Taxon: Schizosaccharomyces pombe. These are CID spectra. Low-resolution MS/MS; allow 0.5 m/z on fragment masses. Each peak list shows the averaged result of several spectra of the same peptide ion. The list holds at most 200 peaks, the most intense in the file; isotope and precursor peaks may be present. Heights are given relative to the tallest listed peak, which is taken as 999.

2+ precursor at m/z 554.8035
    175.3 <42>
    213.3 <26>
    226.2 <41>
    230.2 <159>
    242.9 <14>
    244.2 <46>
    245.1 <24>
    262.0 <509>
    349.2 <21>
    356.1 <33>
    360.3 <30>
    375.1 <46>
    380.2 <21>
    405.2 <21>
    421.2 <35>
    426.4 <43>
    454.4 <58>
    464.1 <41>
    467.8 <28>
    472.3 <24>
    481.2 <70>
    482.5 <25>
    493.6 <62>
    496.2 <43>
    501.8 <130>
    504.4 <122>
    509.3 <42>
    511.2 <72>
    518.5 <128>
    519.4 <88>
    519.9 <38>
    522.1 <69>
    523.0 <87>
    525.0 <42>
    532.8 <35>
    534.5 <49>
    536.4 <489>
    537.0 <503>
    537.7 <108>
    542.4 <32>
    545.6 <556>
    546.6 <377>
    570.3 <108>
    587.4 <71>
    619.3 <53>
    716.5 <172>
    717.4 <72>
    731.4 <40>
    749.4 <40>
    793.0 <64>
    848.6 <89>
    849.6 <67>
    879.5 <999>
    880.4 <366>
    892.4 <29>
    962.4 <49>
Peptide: TKYEQVVNK [near certain, 99%]
Mods: none; Elemental formula: C49H81N13O16; Monoisotopic mass: 1107.5924 Da; Explained intensity: 52%; Backbone bonds with an ion: 6 of 8; Protein match: Nucleoporin alm1 (alm1, Q9UTK5)
Fragment matches:
213.3	b(2)-NH3
230.2	b(2)
244.2	y(2)-NH3
262.0	b(4)²⁺
360.3	y(3)
504.4	y(8)²⁺ or b(4)-H2O
545.6	parent-H2O²⁺
570.3	y(5)-NH3
587.4	y(5)
716.5	y(6)
717.4	y(6) M+1
731.4	b(6)-H2O
749.4	b(6)
848.6	b(7)
879.5	y(7)
880.4	y(7) M+1
962.4	b(8)